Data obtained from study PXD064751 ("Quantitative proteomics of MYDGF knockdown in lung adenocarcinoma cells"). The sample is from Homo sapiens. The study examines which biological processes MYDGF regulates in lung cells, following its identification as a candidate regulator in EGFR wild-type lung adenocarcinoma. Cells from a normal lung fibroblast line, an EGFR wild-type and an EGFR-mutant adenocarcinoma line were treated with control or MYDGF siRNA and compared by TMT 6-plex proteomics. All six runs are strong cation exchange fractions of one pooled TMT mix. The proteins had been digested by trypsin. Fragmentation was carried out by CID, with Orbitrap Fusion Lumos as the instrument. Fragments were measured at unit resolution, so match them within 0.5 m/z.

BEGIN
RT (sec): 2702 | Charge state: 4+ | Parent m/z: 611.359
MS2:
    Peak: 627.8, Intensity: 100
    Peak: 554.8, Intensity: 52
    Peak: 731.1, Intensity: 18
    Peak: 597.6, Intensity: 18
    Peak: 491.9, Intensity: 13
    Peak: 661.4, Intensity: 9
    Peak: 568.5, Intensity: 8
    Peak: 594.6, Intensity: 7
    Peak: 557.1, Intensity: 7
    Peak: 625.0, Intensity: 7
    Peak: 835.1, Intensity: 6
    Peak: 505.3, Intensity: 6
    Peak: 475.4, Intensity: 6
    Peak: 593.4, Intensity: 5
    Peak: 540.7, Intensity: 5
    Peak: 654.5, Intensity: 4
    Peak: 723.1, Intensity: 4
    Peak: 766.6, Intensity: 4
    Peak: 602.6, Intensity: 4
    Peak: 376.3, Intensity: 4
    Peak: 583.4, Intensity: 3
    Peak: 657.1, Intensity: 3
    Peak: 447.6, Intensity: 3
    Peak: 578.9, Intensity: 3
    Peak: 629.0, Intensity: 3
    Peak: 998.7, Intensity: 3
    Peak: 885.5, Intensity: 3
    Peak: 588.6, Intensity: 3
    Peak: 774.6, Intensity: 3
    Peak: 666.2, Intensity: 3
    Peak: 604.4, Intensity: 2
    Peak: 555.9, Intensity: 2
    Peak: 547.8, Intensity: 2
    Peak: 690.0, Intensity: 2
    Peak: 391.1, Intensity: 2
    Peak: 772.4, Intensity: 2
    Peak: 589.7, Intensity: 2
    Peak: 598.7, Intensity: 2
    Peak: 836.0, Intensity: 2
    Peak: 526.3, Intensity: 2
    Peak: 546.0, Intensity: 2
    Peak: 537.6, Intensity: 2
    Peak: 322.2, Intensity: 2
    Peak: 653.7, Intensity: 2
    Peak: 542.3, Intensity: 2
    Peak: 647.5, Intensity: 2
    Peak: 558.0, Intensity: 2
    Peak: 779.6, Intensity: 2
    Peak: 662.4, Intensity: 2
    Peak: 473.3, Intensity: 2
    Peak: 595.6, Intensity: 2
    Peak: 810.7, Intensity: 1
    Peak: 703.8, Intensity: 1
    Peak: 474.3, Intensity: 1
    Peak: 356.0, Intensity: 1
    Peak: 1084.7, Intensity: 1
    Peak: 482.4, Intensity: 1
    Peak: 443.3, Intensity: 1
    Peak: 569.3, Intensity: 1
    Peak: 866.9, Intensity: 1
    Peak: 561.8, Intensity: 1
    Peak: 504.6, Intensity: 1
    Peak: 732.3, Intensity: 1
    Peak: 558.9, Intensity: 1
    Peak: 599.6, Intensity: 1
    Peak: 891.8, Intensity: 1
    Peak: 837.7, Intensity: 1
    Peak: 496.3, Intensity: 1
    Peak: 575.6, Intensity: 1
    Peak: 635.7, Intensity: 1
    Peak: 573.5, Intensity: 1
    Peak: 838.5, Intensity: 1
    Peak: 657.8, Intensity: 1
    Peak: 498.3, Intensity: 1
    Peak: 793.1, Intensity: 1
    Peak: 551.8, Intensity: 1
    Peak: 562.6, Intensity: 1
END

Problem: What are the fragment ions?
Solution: y1 = 376.3; y2 = 475.4; y3 = 661.4; y4 = 774.6; y6^2+ = 491.9; y8^2+ = 597.6; y9^2+ = 654.5; y10^2+ = 723.1; b4 = 772.4; b5 = 885.5; b6 = 998.7; b7^2+ = 568.5; b8^2+ = 625.0; b10^2+ = 731.1; b11^2+ = 766.6; b12^2+ = 835.1; y3 isotope = 662.4

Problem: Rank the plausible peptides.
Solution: (tmt)-QDWLILHIPDAHLWVK(tmt) (prob. 99%)

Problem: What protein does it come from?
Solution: Small ribosomal subunit protein mS29 (DAP3, P51398), residues 148 to 163.

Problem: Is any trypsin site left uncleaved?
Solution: No, none.